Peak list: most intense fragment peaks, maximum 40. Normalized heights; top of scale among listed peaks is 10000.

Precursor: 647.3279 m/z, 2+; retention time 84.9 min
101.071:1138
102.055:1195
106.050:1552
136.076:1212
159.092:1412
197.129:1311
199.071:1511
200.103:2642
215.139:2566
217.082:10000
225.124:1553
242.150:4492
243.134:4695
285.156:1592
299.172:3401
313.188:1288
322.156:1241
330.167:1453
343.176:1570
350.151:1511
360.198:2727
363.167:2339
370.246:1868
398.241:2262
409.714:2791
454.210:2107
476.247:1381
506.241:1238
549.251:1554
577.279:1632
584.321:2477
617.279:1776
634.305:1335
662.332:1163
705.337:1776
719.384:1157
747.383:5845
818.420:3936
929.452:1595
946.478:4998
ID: IQGVWYAQLES - high
Elemental formula: C60H88N14O18
Calculated mass: 1292.6401 Da
Error: +0.9 ppm
Share of listed intensity explained: 77%
Neutral mass: 1292.641 Da
Peaks accounted for: 101.071 is immonium Q; 102.055 is immonium E; 106.050 is y1; 136.076 is immonium Y; 159.092 is immonium W; 200.103 is internal-AQ; 215.139 is internal-LE-CO; 217.082 is y2-H2O; 225.124 is b2-NH3; 242.150 is b2; 243.134 is internal-LE; 285.156 is internal-QGV; 299.172 is b3; 313.188 is internal-AQL; 322.156 is internal-WY-CO; 330.167 is y3-H2O; 343.176 is internal-GVW; 350.151 is internal-WY; 363.167 is internal-YAQ; 370.246 is a4; 398.241 is b4; 506.241 is internal-GVWY; 584.321 is b5; 719.384 is a6; 747.383 is b6; 818.420 is b7; 929.452 is b8-NH3; 946.478 is b8

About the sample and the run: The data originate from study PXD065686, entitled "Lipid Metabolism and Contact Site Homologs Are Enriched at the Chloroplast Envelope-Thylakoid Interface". Organism(s): Lathyrus oleraceus. The sample: material: chloroplast membrane fraction; extract: sucrose gradient membrane fraction, in-gel tryptic digest. Protease for the digest: trypsin. The measurements were made on Orbitrap Eclipse.